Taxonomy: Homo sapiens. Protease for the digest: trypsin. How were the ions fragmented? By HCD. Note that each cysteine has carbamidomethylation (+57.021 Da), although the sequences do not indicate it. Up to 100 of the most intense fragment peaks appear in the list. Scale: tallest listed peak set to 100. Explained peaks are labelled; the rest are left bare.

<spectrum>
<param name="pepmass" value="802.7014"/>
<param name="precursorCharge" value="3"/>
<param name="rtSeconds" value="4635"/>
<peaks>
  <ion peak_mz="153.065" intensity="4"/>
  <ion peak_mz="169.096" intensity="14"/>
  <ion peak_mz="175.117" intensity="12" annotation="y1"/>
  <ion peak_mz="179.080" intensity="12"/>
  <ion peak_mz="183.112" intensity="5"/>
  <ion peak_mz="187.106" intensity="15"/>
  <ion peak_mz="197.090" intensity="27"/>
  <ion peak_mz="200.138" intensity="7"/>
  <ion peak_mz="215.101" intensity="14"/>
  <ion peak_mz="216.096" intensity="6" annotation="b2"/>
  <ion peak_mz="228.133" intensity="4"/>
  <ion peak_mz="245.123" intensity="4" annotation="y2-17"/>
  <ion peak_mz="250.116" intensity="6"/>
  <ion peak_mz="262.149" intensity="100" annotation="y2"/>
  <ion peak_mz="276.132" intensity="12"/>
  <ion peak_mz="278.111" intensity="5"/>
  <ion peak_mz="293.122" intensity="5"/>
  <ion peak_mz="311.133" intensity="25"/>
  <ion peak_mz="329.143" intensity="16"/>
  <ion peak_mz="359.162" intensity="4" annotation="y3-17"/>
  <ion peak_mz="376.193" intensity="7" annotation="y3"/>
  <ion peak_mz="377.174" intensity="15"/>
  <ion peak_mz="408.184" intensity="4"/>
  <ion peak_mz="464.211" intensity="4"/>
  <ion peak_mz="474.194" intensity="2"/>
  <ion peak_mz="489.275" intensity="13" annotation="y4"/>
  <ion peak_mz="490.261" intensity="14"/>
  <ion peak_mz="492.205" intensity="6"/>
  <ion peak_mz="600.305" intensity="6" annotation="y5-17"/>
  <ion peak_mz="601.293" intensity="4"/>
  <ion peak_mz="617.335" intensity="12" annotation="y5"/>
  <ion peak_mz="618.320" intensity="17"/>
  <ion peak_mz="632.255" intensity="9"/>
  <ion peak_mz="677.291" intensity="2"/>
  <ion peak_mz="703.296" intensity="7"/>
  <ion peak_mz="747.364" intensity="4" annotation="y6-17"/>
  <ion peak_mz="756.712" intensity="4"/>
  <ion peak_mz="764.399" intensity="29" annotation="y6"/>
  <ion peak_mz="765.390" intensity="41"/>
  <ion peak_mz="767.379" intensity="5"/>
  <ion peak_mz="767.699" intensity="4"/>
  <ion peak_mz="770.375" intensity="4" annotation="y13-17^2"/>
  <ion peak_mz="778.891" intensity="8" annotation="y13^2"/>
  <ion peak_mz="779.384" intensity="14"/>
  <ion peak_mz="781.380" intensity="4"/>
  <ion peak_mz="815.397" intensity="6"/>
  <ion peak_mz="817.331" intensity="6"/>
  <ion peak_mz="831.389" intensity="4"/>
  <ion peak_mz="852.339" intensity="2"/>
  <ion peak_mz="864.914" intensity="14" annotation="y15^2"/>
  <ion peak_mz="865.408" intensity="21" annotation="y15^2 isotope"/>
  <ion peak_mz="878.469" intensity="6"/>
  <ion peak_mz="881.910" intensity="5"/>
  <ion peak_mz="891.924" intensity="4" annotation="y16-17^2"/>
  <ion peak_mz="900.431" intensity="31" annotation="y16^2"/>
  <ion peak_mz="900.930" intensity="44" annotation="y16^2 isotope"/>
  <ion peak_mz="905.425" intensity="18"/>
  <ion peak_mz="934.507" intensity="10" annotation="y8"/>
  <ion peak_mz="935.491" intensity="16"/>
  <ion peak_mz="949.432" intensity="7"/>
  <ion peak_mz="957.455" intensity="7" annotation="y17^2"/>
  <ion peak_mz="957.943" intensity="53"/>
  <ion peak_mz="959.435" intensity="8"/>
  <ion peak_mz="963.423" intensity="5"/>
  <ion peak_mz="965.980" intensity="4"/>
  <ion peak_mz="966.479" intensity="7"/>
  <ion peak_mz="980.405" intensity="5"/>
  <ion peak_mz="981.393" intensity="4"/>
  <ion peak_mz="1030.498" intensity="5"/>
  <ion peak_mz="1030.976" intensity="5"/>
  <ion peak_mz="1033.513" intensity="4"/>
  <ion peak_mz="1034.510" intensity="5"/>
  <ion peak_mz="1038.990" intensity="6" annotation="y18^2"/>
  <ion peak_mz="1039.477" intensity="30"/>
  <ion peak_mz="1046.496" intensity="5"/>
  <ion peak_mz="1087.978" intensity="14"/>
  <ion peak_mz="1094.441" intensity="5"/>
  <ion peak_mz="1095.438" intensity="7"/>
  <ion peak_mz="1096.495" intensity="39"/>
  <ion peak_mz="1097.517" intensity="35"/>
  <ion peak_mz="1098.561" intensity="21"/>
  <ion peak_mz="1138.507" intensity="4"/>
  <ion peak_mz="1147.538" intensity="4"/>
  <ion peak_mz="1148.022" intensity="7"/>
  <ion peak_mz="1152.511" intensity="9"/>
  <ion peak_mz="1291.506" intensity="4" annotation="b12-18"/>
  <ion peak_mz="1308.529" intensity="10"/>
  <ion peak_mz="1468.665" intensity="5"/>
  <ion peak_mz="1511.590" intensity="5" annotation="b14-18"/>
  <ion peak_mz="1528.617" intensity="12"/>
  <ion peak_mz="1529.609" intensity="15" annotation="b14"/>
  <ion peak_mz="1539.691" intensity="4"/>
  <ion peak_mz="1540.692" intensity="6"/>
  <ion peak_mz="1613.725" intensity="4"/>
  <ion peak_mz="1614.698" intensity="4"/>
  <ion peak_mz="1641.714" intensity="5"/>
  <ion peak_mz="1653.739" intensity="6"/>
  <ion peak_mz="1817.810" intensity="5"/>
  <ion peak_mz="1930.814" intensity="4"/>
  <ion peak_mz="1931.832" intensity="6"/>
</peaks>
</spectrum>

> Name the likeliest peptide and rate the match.
[Carbamyl]-ATNYNAGDRSTDYGIFQINSR
Conf.: good, 90%
Other possibilities: none in contention

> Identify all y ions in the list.
y1, y2, y3, y4, y5, y6, y8, y13, y15, y16, y17 and y18.

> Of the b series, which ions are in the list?
b2 and b14.

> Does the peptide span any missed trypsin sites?
Uncut after R9; total 1.

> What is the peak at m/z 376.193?
Ion y3 is the peak at m/z 376.193: the last 3 residues (NSR), charge 1+.